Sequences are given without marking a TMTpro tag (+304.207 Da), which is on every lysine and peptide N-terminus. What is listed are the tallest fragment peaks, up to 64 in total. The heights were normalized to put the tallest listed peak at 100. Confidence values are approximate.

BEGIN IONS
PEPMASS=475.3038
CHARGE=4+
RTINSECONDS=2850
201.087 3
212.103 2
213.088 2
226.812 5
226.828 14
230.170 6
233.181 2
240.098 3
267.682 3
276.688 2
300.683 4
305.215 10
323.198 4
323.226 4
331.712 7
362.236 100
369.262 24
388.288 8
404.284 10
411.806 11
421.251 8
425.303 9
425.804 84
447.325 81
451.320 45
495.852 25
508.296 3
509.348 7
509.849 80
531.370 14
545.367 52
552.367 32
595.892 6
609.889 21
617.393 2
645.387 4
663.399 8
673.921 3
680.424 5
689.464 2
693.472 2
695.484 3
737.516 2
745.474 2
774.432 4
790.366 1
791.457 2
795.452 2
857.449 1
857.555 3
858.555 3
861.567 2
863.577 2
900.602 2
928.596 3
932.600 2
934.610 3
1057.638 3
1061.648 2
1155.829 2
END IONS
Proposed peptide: KLPAAEQTK
How sure: 99%
Formula: C67[13C]21H151N15[15N]6O23
Calculated mass: 1897.1818 Da
Intensity explained: 51%
Bonds covered: 7 of 8
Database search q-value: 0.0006
Protein match: PLD phosphodiesterase domain-containing protein (Bd3603, Q6MHE6)
Protein positions: 61-69
Taxon: Bdellovibrio bacteriovorus
Residues the ladder does not order: P3-A4
Peaks accounted for:
b2^2	425.804
b4^2	509.849
b5^2	545.367
y1	451.320
y2	552.367
b1^2	369.262
b6^2	609.889
intact tag	305.215
y3-NH3	663.399
y3-H2O^2	331.712
y3	680.424
int AE	201.087
b7^2	673.921
y2-H2O^2	267.682
y2^2	276.688
b1	737.516
y4-H2O	791.457

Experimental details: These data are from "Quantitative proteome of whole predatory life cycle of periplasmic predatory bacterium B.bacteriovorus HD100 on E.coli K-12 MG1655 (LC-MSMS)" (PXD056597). The sample material stems from Bdellovibrio bacteriovorus HD100. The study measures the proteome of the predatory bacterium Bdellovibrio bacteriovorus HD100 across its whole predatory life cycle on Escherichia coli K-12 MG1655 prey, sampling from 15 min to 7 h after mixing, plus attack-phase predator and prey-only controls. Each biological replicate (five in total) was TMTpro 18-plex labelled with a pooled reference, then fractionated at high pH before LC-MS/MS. Experimental condition: strain: HD100 and K-12 MG1655; material: cell pellet; genotype: wild type; medium: Ca/HEPES buffer. Enzyme used for proteolysis: trypsin. The peptides were measured on Orbitrap Fusion Lumos.